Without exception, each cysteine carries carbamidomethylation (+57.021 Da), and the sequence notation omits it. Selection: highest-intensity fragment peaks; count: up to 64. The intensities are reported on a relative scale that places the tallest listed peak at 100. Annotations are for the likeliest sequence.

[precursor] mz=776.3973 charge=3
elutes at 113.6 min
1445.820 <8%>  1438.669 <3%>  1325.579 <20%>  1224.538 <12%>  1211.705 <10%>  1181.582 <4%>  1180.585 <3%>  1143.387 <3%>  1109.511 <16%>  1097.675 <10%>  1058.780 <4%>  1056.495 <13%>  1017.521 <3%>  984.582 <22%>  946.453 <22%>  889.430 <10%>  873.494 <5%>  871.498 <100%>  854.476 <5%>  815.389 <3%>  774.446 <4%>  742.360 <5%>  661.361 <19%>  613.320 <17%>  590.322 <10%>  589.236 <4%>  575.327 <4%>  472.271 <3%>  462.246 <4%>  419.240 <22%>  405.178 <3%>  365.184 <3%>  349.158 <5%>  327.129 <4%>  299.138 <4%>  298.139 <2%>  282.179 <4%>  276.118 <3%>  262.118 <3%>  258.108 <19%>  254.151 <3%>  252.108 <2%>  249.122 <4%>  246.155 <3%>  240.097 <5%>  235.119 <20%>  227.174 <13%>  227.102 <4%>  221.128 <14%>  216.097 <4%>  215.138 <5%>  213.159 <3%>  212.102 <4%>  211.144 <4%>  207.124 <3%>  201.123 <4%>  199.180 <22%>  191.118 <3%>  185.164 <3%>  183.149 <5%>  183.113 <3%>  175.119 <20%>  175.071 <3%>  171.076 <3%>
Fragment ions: 871.498 (y8), 199.180 (internal IL-CO), 984.582 (y9), 235.119 (internal PH), 1325.579 (b12-NH3), 175.119 (y1), 258.108 (b3-H2O), 661.361 (y6), 221.128 (internal TF-CO), 227.174 (internal IL), 1211.705 (y11), 1097.675 (y10), 590.322 (y5), 1445.820 (y13), 183.149 (internal LP-CO), 854.476 (y8-NH3), 774.446 (y7), 216.097 (internal SQ), 249.122 (internal TF), 227.102 (internal EP), 211.144 (internal LP), 282.179 (internal PLA), 575.327 (internal PHNIL), 462.246 (internal PHNI), 1438.669 (b13-NH3), 175.071 (b2), 1017.521 (y18-NH3++), 262.118 (internal FN), 207.124 (internal PH-CO), 276.118 (b3), 405.178 (b4-H2O), 252.108 (internal HN)
Peptide call: SSTFNSQEPHNILPLASSQIR isolated at M+1
Posterior probability: 90%
Modified residues: none | Matched intensity: 65% | Cleavages seen: 11 of 20 | From protein: Conserved oligomeric Golgi complex subunit 1 (COG1, Q8WTW3) | Protein positions: 890-910 | Species: Homo sapiens

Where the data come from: Source species: Homo sapiens. The sample: material: colon mucosa biopsy; clinical group: rheumatoid arthritis, gastrointestinal healthy; method: label-free LC-MS/MS, Q Exactive Plus, positive DDA. The proteins underwent trypsin digestion. Acquired with HCD fragmentation.